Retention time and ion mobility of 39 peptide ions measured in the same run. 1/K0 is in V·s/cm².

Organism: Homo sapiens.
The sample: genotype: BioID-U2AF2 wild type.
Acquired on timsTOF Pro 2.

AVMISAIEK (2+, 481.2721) RT 51.9 min; 1/K0 = 0.865
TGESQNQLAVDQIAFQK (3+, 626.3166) RT 64.0 min; 1/K0 = 0.914
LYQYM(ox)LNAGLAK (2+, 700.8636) RT 60.1 min; 1/K0 = 1.023
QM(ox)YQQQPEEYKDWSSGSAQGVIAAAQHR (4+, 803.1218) RT 59.9 min; 1/K0 = 1.051
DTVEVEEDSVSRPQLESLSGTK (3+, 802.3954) RT 61.3 min; 1/K0 = 0.960
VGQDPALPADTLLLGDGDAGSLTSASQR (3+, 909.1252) RT 86.2 min; 1/K0 = 1.146
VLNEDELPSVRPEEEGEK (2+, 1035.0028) RT 55.5 min; 1/K0 = 1.193
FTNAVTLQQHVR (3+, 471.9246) RT 41.5 min; 1/K0 = 0.824
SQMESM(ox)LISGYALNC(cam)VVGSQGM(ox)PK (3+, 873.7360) RT 79.5 min; 1/K0 = 1.110
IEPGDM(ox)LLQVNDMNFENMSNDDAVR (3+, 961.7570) RT 86.8 min; 1/K0 = 1.038
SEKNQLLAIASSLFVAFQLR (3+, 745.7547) RT 105.9 min; 1/K0 = 0.937
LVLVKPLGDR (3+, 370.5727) RT 53.3 min; 1/K0 = 0.778
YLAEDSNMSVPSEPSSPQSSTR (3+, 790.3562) RT 56.2 min; 1/K0 = 0.939
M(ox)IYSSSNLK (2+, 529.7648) RT 35.9 min; 1/K0 = 0.905
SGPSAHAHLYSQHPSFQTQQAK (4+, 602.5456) RT 32.4 min; 1/K0 = 0.921
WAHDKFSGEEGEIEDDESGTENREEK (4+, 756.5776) RT 42.9 min; 1/K0 = 0.987
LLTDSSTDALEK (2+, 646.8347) RT 51.2 min; 1/K0 = 0.976
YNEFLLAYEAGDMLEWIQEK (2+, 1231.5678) RT 105.3 min; 1/K0 = 1.327
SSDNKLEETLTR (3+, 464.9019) RT 39.9 min; 1/K0 = 0.802
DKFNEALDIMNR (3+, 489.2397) RT 63.5 min; 1/K0 = 0.812
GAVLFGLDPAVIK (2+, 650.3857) RT 87.0 min; 1/K0 = 0.968
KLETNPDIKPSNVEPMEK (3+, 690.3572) RT 45.2 min; 1/K0 = 0.962
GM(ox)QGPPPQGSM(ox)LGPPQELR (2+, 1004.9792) RT 53.9 min; 1/K0 = 1.176
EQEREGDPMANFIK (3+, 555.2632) RT 57.3 min; 1/K0 = 0.834
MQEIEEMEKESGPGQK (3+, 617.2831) RT 43.2 min; 1/K0 = 0.918
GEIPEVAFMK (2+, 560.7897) RT 68.9 min; 1/K0 = 0.903
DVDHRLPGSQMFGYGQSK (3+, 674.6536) RT 57.0 min; 1/K0 = 0.916
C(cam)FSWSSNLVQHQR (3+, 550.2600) RT 55.7 min; 1/K0 = 0.868
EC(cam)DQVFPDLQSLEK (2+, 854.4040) RT 78.3 min; 1/K0 = 1.088
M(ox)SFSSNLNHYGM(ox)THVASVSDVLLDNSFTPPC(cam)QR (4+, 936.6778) RT 78.0 min; 1/K0 = 0.944
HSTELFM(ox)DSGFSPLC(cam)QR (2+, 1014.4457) RT 67.0 min; 1/K0 = 1.186
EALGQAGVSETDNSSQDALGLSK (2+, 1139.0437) RT 59.5 min; 1/K0 = 1.261
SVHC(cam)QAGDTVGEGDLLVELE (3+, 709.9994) RT 80.1 min; 1/K0 = 0.938
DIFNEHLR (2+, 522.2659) RT 50.9 min; 1/K0 = 0.903
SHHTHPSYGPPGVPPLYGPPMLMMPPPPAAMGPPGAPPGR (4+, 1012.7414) RT 86.5 min; 1/K0 = 0.971
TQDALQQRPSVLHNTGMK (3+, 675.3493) RT 40.6 min; 1/K0 = 0.926
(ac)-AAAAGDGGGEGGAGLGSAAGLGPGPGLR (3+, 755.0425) RT 74.0 min; 1/K0 = 1.072
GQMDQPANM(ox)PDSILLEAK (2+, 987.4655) RT 66.2 min; 1/K0 = 1.160
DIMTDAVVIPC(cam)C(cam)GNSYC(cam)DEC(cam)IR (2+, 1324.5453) RT 80.5 min; 1/K0 = 1.328